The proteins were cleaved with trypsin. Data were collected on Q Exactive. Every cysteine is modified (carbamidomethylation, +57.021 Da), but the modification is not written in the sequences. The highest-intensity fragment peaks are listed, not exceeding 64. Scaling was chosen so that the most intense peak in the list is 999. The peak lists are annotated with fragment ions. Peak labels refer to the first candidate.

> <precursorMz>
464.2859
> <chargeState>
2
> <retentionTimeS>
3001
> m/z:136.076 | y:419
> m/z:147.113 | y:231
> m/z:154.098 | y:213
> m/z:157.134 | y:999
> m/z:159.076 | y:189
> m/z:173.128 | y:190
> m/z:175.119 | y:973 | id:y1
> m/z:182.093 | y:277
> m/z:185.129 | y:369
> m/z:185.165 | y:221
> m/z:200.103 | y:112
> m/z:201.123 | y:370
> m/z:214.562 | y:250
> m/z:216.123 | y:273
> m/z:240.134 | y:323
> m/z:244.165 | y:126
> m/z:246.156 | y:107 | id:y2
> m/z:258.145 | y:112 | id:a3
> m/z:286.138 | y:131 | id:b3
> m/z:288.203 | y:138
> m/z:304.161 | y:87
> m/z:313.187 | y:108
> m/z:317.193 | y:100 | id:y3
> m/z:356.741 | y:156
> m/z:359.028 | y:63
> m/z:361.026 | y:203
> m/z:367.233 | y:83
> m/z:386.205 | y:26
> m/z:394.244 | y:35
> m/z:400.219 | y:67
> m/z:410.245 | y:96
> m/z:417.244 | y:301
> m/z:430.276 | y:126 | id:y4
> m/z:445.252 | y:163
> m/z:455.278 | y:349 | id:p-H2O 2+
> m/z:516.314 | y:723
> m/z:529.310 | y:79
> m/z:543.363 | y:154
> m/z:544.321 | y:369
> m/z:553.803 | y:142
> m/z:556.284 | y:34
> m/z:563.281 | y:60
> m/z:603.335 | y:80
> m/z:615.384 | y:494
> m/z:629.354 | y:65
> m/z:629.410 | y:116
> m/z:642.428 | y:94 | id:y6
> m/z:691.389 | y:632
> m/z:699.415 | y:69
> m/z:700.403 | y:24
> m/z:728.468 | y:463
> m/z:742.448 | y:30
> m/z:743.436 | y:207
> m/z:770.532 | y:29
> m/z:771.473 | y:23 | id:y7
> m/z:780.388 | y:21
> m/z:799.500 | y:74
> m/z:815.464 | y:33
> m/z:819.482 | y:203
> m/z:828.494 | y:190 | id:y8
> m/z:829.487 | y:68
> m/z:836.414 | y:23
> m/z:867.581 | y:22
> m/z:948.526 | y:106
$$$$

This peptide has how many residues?
The peptide has 9 residues.

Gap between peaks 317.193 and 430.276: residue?
That is a gap of 113.083, so it matches leucine or isoleucine (L/I) (residue mass 113.084).

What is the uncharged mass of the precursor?
Neutral mass = 2 × (m/z − 1.00728) = 926.557 Da.

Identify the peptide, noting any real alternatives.
VGQ[Deamidated]IVLAAR
Probability correct: 0.95
Probable second peptide in the scan: QALVVLER (2+), giving 200.103 -> b2, 304.161 -> y2, 313.187 -> b3, 417.244 -> y3, 516.314 -> y4, 615.384 -> y5, 728.468 -> y6, 799.500 -> y7